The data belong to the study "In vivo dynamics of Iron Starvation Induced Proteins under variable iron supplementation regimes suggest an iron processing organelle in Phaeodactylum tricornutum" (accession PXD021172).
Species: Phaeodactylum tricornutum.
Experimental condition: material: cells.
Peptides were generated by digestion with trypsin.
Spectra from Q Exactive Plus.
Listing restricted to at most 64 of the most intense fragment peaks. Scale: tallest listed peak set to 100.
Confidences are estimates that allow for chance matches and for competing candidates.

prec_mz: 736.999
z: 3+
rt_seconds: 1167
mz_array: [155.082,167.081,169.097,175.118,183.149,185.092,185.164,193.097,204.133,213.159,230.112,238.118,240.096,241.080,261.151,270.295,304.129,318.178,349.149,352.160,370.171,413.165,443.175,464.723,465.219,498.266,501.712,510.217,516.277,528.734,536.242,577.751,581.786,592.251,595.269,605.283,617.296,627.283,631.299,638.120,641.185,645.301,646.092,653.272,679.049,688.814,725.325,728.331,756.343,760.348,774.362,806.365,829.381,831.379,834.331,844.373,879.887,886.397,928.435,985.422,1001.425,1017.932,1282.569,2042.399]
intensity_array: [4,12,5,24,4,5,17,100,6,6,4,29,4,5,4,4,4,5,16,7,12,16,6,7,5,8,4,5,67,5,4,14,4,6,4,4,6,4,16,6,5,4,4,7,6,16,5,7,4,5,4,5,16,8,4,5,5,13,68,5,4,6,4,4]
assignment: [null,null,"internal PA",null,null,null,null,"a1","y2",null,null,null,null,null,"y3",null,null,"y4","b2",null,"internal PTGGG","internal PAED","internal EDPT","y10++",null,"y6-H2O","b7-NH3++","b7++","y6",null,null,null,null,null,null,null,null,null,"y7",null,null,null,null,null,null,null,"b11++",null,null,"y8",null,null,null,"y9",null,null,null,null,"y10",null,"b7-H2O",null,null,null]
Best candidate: (cam)-YQEEM(ox)KHYVPAEDPTGGGK
How sure: 0.60
Not ruled out: (cam)-YQEEMKH(ox)YVPAEDPTGGGK (0.15)